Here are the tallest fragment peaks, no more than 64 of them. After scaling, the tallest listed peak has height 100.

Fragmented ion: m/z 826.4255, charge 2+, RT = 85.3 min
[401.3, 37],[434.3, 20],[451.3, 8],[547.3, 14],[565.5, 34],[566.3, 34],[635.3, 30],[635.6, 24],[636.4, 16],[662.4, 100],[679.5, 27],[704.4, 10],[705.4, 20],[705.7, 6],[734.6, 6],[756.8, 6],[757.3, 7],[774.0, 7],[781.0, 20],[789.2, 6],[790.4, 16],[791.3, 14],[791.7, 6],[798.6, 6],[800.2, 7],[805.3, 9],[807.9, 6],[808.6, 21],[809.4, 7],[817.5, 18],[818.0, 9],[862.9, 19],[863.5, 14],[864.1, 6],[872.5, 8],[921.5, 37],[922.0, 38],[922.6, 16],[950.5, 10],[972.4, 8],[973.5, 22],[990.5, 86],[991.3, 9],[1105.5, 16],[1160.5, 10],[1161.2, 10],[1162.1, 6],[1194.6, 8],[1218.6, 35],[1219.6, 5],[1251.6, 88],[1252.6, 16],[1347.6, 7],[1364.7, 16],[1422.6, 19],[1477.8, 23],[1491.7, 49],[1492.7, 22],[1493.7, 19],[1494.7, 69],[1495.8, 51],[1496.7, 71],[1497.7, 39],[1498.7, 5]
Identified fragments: 401.3 y3 +LLR, 990.5 y7, 1105.5 y8 +D, 1218.6 y9 +L, 434.3 b1 +(tmtpro)-E, 547.3 b2 +L, 662.4 b3 +D, 790.4 b4 +Q, 950.5 b5 +C(cam), 1251.6 b7 +WD, 1364.7 b8 +L, 1477.8 b9 +L, 972.4 y7-H2O, 973.5 y7-NH3, 1347.6 b8-NH3, 817.5 precursor-H2O²⁺, 991.3 y7 13C, 1219.6 y9 13C, 1252.6 b7 13C
Best candidate: (tmtpro)-ELDQC(cam)WDLLR 99%
PTMs: a TMTpro tag on the N-terminus and carbamidomethylation on C5
Formula: C66[13C]7H115N17[15N]2O22S
Error: +0.3 ppm
Matched intensity: 39%
Bond coverage: 8 of 9
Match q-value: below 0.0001
Order taken from the database: W6-D7

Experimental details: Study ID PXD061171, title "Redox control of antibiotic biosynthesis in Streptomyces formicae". This one is from Streptomyces formicae. Conditions of this sample: material: whole-cell biomass; medium: SFM agar; time: 5 days growth. Protein cleavage by trypsin. Instrument: Orbitrap Eclipse, CID. Fragment tolerance: 0.5 m/z.